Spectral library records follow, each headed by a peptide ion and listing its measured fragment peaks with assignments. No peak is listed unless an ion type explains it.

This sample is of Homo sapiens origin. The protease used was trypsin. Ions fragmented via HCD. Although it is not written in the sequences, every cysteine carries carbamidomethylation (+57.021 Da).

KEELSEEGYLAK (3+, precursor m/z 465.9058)
102.055	999	imm. E
129.102	715	y1-H2O
130.086	316	y1-NH3
136.076	965	imm. Y
147.113	455	y1
193.098	226	internal GY-CO
200.139	160	y2-H2O
218.150	780	y2
221.093	165	internal GY
240.134	249	b2-H2O
331.235	448	y3
334.177	276	internal GYL
387.187	229	b3
500.273	415	b4
551.321	989	y5
569.299	203	b5-H2O
587.305	199	b5
662.351	223	y6-H2O
680.361	576	y6
716.341	257	b6
Confidence in the match: 0.99

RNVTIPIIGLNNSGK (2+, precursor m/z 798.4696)
129.103	118	y1-H2O
130.087	89	y1-NH3
147.113	143	y1
204.136	111	y2
291.169	205	y3
405.209	164	y4
471.272	137	b4
519.260	139	y5
556.361	677	a5
584.352	999	b5
689.359	791	y7
766.497	367	a7
794.495	417	b7
802.444	195	y8
879.581	473	a8
907.583	482	b8
964.603	178	b9
1012.586	687	y10
Confidence in the match: 0.99

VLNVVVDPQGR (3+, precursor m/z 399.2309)
158.093	22	y1-NH3
171.149	30	internal VV-CO
175.119	52	y1
185.165	103	a2
186.124	130	internal NV-CO
199.144	41	internal VV
213.160	100	b2
214.119	88	internal NV
215.102	67	internal VD
220.617	38	y4-NH3++
226.119	51	internal PQ
228.135	71	internal LN
229.130	248	y4++
232.141	98	y2
313.188	97	internal NVV
327.203	363	b3
343.173	70	y3-NH3
360.199	172	y3
409.245	24	b4-NH3
412.255	46	internal NVVV
426.272	251	b4
439.241	39	y4-H2O
440.226	54	y4-NH3
457.252	999	y4
497.346	22	a5
508.314	30	b5-NH3
525.341	75	b5
572.280	128	y5
671.348	104	y6
770.416	45	y7
Confidence in the match: 0.99

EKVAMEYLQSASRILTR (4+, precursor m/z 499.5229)
136.076	217	imm. Y
175.119	61	y1
240.135	41	b2-H2O
242.151	23	internal LQ
249.160	36	y6+++
276.167	28	y2
373.238	31	y6++
389.251	26	y3
408.758	69	y7++
410.241	45	b4-H2O
452.273	476	y8++
502.336	36	y4
507.298	106	y9-H2O++
507.792	258	y9-NH3++
516.303	999	y9++
541.284	41	b5-H2O
559.293	26	b5
572.846	436	y10++
654.378	195	y11++
670.324	58	b6-H2O
688.329	57	b6
709.893	15	y12-H2O++
718.898	58	y12++
719.397	67	y12++ M+1
728.440	31	y6-NH3
833.385	57	b7-H2O
851.394	60	b7
886.516	24	y8-NH3
Confidence in the match: 0.99

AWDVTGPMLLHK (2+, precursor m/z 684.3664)
110.072	95	imm. H
129.103	119	y1-H2O
130.087	67	y1-NH3
147.114	130	y1
159.093	141	imm. W
199.183	130	internal LL-CO
227.177	83	internal LL
230.131	415	a2
258.126	616	b2
266.164	144	y2-H2O
284.174	284	y2
302.117	200	internal WD
373.153	999	b3
397.258	100	y3
444.225	84	a4
472.222	78	b4
592.332	68	internal PMLLH
738.436	217	y6
795.460	672	y7
896.510	924	y8
995.574	270	y9
1110.609	603	y10
Confidence in the match: 0.99